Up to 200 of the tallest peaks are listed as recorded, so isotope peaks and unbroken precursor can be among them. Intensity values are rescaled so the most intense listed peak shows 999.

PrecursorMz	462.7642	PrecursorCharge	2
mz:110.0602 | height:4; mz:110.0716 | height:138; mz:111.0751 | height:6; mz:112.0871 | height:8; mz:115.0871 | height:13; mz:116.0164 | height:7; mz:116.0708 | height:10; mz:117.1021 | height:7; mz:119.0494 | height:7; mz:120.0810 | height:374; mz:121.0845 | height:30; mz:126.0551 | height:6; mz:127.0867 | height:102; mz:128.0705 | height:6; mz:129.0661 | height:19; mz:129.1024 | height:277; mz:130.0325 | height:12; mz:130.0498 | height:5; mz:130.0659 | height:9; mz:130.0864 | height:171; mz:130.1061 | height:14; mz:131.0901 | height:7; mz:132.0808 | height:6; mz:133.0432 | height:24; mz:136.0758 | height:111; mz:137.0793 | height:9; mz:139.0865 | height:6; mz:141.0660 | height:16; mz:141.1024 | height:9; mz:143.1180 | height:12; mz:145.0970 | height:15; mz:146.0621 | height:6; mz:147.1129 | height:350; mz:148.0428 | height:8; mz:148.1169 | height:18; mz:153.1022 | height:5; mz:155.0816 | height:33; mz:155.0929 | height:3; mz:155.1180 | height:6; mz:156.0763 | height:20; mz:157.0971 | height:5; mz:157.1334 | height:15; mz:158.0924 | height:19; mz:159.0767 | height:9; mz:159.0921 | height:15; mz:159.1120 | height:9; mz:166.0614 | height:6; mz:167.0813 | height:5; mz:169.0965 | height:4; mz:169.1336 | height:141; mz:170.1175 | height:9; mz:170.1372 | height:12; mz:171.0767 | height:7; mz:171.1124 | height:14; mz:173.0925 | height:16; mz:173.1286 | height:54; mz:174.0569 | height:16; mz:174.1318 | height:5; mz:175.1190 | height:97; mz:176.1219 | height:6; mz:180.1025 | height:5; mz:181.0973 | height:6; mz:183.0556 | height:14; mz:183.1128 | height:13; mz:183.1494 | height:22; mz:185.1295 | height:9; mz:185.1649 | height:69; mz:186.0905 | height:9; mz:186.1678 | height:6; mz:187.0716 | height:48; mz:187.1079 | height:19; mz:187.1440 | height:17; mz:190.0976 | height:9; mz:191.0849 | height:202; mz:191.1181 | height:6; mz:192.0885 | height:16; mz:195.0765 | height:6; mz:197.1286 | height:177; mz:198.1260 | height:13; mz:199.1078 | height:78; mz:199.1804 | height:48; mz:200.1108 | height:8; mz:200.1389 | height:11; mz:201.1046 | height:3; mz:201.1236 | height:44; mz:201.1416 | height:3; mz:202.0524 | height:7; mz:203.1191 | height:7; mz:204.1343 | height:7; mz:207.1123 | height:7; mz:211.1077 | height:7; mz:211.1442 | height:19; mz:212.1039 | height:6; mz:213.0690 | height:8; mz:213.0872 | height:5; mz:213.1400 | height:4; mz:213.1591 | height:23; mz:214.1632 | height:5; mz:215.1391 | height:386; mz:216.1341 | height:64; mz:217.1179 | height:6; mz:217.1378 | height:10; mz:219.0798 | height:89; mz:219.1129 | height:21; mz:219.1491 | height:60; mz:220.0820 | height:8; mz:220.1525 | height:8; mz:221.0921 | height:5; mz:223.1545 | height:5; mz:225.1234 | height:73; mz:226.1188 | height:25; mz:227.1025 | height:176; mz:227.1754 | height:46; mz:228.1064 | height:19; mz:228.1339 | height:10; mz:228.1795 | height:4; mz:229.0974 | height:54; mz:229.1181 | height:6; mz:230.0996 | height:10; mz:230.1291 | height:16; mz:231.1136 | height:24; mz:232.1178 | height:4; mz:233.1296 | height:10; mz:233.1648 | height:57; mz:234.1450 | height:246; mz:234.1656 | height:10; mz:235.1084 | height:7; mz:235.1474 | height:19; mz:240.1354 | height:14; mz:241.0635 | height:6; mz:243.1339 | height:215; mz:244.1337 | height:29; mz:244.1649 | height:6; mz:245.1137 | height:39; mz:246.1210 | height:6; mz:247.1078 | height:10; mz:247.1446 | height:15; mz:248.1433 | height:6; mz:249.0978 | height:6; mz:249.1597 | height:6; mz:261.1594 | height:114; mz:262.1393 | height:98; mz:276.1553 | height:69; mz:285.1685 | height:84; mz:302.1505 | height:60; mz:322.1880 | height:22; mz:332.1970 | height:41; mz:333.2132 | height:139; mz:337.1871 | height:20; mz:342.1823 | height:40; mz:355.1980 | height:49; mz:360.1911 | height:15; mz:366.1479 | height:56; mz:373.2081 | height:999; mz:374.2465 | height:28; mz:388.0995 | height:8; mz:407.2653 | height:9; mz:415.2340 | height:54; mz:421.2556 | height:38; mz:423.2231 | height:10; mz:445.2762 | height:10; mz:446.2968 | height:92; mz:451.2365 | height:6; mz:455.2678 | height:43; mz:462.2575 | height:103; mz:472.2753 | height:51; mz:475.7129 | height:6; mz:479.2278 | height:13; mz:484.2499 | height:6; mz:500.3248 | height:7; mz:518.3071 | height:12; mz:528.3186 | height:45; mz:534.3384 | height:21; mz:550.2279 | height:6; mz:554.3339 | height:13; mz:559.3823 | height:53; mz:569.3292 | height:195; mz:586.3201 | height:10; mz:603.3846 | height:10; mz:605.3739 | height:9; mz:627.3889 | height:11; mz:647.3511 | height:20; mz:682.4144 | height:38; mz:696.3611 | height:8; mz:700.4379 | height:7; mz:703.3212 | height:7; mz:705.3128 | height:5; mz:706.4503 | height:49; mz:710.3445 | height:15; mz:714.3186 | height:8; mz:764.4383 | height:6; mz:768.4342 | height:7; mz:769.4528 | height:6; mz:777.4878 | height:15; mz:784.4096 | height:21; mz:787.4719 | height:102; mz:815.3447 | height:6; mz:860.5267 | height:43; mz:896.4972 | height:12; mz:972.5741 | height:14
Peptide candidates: {"M(ox)AFIIVSK": 0.99}
Theoretical neutral mass: 923.5150 Da; Precursor error: -1.3 ppm; Intensity explained: 36%; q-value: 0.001; Precursor neutral mass: 923.514 Da; Residues whose order the peaks leave open: none
Marked peaks:
y1 147.11
y2 234.15
y3 333.21
y4 446.30
y5 559.38
y6 706.45
y7 777.49
b2 219.08
b3 366.15
b4 479.23
y1-18 129.10
y1-17 130.09
y2-18 216.13
y2-17 217.12
y4-17^2 215.14
b2-64 155.08
b3-64 302.15
b4-64 415.23
b5-64 528.32
b6-64 627.39
a2 191.08
a4 451.24
internal AFI 332.20
internal FII 374.25
imm F 120.08
imm F M+1 121.08
y1-17 M+1 131.09
y1 M+1 148.12
a2 M+1 192.09
y2-18 M+1 217.14
b2 M+1 220.08
y2 M+1 235.15

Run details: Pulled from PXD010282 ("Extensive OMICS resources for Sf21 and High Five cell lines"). Organisms in this study: Spodoptera frugiperda and Trichoplusia ni. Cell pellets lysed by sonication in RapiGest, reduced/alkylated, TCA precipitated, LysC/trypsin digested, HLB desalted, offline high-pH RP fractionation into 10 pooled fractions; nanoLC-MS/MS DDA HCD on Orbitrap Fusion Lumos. Experimental condition: strain: Sf21; material: cells; extract: tryptic peptides, high pH reversed-phase prefractionated; method: MaxQuant Andromeda peak list, HCD FTMS. Proteins were digested with trypsin. These are deconvoluted peaks, so an ion of higher charge, the precursor included, can appear at its 1+ m/z.